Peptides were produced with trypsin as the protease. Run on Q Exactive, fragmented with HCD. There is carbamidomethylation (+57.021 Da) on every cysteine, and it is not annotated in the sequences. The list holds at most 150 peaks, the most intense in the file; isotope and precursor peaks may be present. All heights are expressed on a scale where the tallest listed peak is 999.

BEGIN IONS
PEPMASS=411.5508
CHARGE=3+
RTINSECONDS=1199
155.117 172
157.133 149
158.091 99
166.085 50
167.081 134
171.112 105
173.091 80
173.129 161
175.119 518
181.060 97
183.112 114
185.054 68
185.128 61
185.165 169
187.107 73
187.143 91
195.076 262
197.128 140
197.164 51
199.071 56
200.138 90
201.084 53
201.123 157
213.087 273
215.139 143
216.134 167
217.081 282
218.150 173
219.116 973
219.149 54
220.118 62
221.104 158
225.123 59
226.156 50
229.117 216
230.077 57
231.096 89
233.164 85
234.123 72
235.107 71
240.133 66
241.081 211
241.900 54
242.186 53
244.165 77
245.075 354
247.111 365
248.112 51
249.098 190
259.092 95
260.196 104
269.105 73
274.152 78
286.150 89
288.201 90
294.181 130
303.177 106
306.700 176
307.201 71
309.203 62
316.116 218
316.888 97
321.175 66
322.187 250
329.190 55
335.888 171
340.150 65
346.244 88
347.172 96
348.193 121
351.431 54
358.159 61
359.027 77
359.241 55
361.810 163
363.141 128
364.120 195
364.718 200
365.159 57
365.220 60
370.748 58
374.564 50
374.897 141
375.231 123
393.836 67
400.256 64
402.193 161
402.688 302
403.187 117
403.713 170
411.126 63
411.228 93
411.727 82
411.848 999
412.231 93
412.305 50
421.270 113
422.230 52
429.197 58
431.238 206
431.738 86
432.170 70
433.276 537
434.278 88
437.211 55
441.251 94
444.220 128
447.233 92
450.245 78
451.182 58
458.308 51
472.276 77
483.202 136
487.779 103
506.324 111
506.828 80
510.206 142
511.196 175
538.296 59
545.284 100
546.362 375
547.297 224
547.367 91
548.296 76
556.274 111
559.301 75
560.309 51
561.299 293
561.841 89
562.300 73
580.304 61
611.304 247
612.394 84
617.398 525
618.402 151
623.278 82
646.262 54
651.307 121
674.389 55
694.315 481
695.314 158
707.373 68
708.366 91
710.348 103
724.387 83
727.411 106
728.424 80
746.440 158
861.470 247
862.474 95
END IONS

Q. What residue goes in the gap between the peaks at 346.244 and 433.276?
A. Delta = 87.032; match: serine (S) (residue mass 87.032).

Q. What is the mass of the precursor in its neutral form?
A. (m/z − 1.00728) × 3 = 1231.631 Da.

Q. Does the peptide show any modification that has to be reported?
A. Negative.

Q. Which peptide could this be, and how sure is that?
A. EELDEALSKAK
How sure: firm
Alternatives: -

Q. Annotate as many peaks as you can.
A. y4 433.276, y6 617.398, y5 546.362, y8 861.470, b2-18 241.081, y8^2 431.238, y7-18^2 364.718, y2 218.150, y7 746.440, y2-17 201.123, y6+i 618.402, y9^2 487.779, b2 259.092, y8+i 862.474, y5+i 547.367, y2-18 200.138, a2 231.096, y4+i 434.278, y3 346.244, y8^2+i 431.738, y7-18 728.424, y6^2 309.203, y7-18^2+i 365.220, y8-18^2 422.230

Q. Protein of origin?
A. Thioredoxin-like protein CDSP32, chloroplastic (LOC104220822, A0A1U7VUN9, Nicotiana sylvestris), residues 75 to 85 (not unique: other genes encoding it, 1).